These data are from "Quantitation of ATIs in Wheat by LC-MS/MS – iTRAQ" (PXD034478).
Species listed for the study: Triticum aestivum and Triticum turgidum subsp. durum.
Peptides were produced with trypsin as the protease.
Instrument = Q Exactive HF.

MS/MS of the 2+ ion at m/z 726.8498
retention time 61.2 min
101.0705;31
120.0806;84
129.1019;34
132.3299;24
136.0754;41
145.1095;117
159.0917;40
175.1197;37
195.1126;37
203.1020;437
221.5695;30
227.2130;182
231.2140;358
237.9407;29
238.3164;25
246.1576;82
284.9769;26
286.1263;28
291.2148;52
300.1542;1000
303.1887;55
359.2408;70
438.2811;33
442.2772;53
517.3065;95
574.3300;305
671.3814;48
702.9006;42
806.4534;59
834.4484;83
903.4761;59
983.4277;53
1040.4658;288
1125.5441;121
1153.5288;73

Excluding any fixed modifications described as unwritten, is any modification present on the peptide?
Yes, it bears an iTRAQ 4-plex tag on the N-terminus and methylthio (MMTS) blocking on C8.

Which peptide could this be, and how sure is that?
{"(itraq4)-TITGGPYC(mmts)GLPPS": "secure, 99%"}

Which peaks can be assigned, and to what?
203.1020: y2
300.1542: y3
246.1576: b1
359.2408: b2
517.3065: b4
574.3300: b5
671.3814: b6
834.4484: b7
983.4277: b8
1040.4658: b9
1153.5288: b10
442.2772: b3-H2O
806.4534: a7
1125.5441: a10
195.1126: internal PP
136.0754: imm Y
145.1095: whole tag

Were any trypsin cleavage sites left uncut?
Zero.

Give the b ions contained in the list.
b1, b2, b4, b5, b6, b7, b8, b9 and b10.